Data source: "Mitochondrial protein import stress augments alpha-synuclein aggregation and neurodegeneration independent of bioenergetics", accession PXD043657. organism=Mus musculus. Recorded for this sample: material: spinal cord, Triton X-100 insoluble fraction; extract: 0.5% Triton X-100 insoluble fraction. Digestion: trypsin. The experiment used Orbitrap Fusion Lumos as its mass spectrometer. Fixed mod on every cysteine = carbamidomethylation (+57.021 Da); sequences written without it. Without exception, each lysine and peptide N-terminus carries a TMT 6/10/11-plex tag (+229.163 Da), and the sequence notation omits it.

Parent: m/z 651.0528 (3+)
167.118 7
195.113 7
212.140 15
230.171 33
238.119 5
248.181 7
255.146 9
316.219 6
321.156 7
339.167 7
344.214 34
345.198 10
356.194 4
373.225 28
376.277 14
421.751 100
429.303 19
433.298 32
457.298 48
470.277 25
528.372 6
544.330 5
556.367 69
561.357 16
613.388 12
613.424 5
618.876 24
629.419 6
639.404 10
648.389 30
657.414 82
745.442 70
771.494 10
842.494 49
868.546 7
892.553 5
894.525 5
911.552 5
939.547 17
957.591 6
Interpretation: NIVTPR(+0.98)TPPPSQGK
Estimated probability: 98%
Modifications: citrullination on R6 | Elemental formula: C81[13C]8H149N21[15N]2O25 | Precursor error: +3.2 ppm | Intensity explained: 86% | Cleavages seen: 12 of 13 | Protein match: Myelin basic protein (Mbp, P04370) | Location: 223-236 | Species: Mus musculus
What each peak is:
167.118 7 internal-PP-CO
195.113 7 internal-PP
212.140 15 ?
230.171 33 tag ion
238.119 5 ?
248.181 7 ?
255.146 9 internal-PR(+0.98)
316.219 6 a1
321.156 7 ?
339.167 7 ?
344.214 34 b1
345.198 10 ?
356.194 4 internal-TPR(+0.98)
373.225 28 y5^2+
376.277 14 y1
421.751 100 y6^2+
429.303 19 a2
433.298 32 y2
457.298 48 b2
470.277 25 y7^2+
528.372 6 a3
544.330 5 y3-NH3
556.367 69 b3
561.357 16 y3
613.388 12 ?
613.424 5 ?
618.876 24 ?
629.419 6 a4
639.404 10 b4-H2O
648.389 30 y4
657.414 82 b4
745.442 70 y5
771.494 10 ?
842.494 49 y6
868.546 7 ?
892.553 5 ?
894.525 5 b6-NH3
911.552 5 b6
939.547 17 y7
957.591 6 ?